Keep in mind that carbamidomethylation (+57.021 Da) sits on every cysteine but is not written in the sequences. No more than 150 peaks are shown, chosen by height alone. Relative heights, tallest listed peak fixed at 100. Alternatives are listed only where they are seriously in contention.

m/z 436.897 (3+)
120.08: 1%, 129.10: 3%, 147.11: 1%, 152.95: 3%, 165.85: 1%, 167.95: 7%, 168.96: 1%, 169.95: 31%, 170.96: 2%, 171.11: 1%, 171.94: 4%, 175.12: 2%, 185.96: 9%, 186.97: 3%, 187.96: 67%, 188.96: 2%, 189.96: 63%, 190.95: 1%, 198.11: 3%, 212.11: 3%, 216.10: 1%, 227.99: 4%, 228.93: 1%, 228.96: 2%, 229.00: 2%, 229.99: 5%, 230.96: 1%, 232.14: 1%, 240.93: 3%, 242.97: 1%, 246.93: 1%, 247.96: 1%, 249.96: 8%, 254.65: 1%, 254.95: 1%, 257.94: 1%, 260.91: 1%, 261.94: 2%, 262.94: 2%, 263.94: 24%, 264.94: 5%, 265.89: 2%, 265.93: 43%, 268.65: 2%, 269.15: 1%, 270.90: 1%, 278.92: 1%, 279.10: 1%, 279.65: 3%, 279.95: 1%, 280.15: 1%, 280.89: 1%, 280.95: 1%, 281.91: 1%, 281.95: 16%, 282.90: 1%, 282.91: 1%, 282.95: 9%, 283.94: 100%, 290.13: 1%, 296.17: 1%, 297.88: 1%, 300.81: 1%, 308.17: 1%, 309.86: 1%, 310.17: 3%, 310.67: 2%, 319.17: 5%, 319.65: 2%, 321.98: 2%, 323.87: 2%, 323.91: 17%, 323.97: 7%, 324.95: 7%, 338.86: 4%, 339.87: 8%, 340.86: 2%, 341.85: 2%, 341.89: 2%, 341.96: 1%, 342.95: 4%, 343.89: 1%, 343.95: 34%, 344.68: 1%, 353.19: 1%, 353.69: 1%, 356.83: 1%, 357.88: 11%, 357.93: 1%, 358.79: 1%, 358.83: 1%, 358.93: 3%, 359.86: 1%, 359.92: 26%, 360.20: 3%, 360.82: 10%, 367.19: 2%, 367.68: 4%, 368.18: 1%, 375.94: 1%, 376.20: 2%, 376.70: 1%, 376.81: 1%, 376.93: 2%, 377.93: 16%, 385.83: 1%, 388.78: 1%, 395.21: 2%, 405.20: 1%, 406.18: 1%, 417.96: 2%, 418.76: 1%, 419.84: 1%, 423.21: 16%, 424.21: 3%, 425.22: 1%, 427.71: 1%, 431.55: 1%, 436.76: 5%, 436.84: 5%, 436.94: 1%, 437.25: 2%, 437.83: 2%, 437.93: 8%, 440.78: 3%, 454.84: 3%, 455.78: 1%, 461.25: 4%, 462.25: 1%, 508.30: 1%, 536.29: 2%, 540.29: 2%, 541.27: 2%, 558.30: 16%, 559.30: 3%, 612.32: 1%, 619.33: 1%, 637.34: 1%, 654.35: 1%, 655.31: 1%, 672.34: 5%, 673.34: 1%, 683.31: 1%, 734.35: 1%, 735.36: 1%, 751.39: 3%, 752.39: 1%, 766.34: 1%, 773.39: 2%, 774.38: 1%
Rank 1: REHLTNPTQGR (probable)
Chemical formula: C53H89N21O18
Calculated mass: 1307.6694 Da
Intensity explained: 13%
Bonds covered: 8 of 10
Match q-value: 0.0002
Neutral mass: 1307.669 Da
Residues whose order the peaks leave open: R1-H3
Assignments:
y1+	175.12
b3++	212.11
y2+	232.14
b4++	268.65
b4++ isotope	269.15
y5++	279.65
y5++ isotope	280.15
b5-H2O++	310.17
b5-H2O++ isotope	310.67
b5++	319.17
y3+	360.20
b6-H2O++	367.19
b6-NH3++	367.68
b6-NH3++ isotope	368.18
b6++	376.20
b6++ isotope	376.70
a3+	395.21
b3-H2O+	405.20
b3-NH3+	406.18
b3+	423.21
b3+ isotope	424.21
b3+ 2nd isotope	425.22
y4+	461.25
a4+	508.30
b4+	536.29
y5-H2O+	540.29
y5-NH3+	541.27
y5+	558.30
y5+ isotope	559.30
b5-H2O+	619.33
b5+	637.34
y6-NH3+	655.31
y6+	672.34
y6+ isotope	673.34
b6+	751.39
b6+ isotope	752.39
y7+	773.39

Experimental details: Experimental condition: organism: Metallosphaera javensis and Candidatus Micrarchaeota ARM-1; material: whole cells; treatment: co-culture with symbiont ARM-1. Proteolysis: trypsin. Instrument used: Orbitrap Exploris 480. Fragmentation used: HCD.